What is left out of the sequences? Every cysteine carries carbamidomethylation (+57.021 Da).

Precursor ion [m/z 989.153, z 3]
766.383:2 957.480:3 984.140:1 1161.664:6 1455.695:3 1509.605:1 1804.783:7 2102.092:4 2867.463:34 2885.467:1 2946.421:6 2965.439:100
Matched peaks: 1161.664: y11, 2102.092: y20, 1804.783: b17, 766.383: b8-H3PO4, 2965.439: prec
Shortlist:
* SATRPSPS[Phospho]PERSSTGPEPPAPTPLLAER - very low, 25%
* SATRPS[Phospho]PSPERSSTGPEPPAPTPLLAER - very low, 20%
* S[Phospho]ATRPSPSPERSSTGPEPPAPTPLLAER - very low, 5%
Precursor neutral mass: 2964.437 Da

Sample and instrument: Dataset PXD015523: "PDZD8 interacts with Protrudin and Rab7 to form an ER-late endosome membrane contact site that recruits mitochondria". The biological source of the sample is Homo sapiens. The sample: strain: HCT116; material: cells; treatment: DSP crosslinking; extract: immunoprecipitation, on-bead tryptic digest. Digested with trypsin. MS used: Q Exactive Plus. Fragments with a clear isotope pattern were recalculated as singly charged ions.